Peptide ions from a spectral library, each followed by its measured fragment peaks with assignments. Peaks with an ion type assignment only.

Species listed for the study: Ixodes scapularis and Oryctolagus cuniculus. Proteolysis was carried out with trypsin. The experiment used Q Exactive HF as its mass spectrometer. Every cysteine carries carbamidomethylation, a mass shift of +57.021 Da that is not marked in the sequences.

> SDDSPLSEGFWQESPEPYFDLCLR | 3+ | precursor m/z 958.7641
199.109	10	int PE-CO
203.068	10	b2
227.104	17	int PE
233.130	17	int PY-CO
258.110	5	int QE
261.125	10	int PY
280.167	3	int SPL-H2O
288.205	3	y2
296.126	2	int ESP-H2O
298.177	4	int SPL
314.137	5	int ESP
315.147	8	int WQ
318.095	7	b3
327.132	3	int QES-H2O
345.143	4	int QES
387.117	5	b4-H2O
405.128	9	b4
408.198	2	int PYF
413.206	5	int DSPL
444.191	4	int WQE
448.237	9	y3
484.171	3	b5-H2O
523.223	4	int PYFD
542.272	26	y8^2
561.322	28	y4
597.255	7	b6-H2O
615.266	8	b6
646.314	2	y10-H2O^2
655.321	5	y10^2
676.350	23	y5
684.290	3	b7-H2O
698.837	3	y11^2
702.300	3	b7
813.330	5	b8-H2O
818.385	4	y13-H2O^2
823.419	40	y6
831.342	5	b8
986.484	16	y7
1017.421	4	b10-H2O
1035.433	5	b10
1066.514	2	y8-NH3
1083.537	100	y8
1194.569	4	y9-H2O
1212.580	7	y9
1221.514	3	b11
1309.634	47	y10
1396.667	14	y11
1507.701	3	y12-H2O
1525.709	7	y12
Probability correct: 99%

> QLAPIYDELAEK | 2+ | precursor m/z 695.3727
101.072	15	a1
102.056	11	imm(E)
129.103	44	y1-H2O
130.087	22	y1-NH3
136.077	31	imm(Y)
141.103	9	int AP-CO
147.114	32	y1
169.098	12	int AP
173.093	10	int AE-CO
183.150	97	int PI-CO
201.088	10	int AE
211.146	28	int PI
214.156	77	a2
224.141	62	b2-H2O
225.125	42	b2-NH3
242.152	81	b2
258.146	14	y2-H2O
276.156	11	y2
295.178	49	b3-H2O
296.161	49	b3-NH3
313.189	98	b3
347.194	14	y3
393.216	9	b4-NH3
460.282	18	y4
489.237	16	int PIYD
506.304	6	b5-NH3
539.281	49	y9^2
589.323	23	y5
618.278	7	int PIYDE
686.367	36	precursor-H2O^2
704.351	29	y6
783.414	10	b7-H2O
867.416	100	y7
980.497	23	y8
1077.554	76	y9
1148.592	33	y10
1225.628	6	b11-H2O
Probability correct: 99%

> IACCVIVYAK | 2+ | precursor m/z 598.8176
84.082	51	imm(K-NH3)
86.097	100	imm(L/I)
129.103	54	y1-H2O
130.087	11	y1-NH3
133.044	15	imm(C(cam))
136.077	40	imm(Y)
147.114	19	y1
157.135	21	a2
185.130	11	b2
200.141	6	y2-H2O
218.151	8	y2
381.217	13	y3
480.287	7	y4
506.753	4	y8^2
593.366	9	y5
692.441	7	y6
852.473	8	y7
Probability correct: 99%

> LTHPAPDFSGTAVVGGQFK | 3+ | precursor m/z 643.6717
147.114	18	y1
243.110	13	int GGQ
294.183	22	y2
352.201	17	b3
479.265	17	y4
520.293	11	b5
536.287	99	y5
553.771	17	b11-H2O^2
589.292	14	b12-H2O^2
589.791	14	b12-H2O^2 M+1
635.357	100	y6
732.374	14	b7
734.426	56	y7
805.461	23	y8
879.443	17	b8
1106.545	8	b11-H2O
Probability correct: 99%

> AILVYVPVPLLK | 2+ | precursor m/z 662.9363
129.103	32	y1-H2O
130.087	5	y1-NH3
136.077	16	imm(Y)
147.114	4	y1
157.135	54	a2
183.150	6	int PL-CO
185.130	100	b2
185.166	27	int LV-CO
197.130	4	int VP
211.145	14	int PL
213.161	18	int LV
235.145	13	int VY-CO
260.199	8	y2
263.140	8	int VY
298.214	83	b3
324.230	5	int PLL
369.291	9	a4
376.223	13	int LVY
397.284	14	b4
470.337	66	y4
666.460	67	y6
765.524	20	y7
928.600	19	y8
Probability correct: 99%